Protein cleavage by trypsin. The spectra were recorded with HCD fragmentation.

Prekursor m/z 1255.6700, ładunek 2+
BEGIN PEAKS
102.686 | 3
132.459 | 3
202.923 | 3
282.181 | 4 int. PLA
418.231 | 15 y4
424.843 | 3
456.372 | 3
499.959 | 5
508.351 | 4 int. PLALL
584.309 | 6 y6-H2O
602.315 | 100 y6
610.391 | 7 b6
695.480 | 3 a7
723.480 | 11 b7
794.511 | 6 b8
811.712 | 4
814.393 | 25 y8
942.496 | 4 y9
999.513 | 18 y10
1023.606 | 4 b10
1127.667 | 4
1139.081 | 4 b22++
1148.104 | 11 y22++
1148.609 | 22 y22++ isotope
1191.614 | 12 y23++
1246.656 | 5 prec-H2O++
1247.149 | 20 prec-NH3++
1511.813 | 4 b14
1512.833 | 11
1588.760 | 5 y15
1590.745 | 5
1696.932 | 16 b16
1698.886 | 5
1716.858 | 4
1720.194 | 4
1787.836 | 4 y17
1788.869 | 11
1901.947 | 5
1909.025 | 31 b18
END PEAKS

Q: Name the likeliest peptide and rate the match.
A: KSPLALLAQTC(cam)SQIGKPDPSPSSK
Match confidence: high, 99%

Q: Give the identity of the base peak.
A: m/z 602.315, ion y6, the last 6 residues (PSPSSK), charge 1+.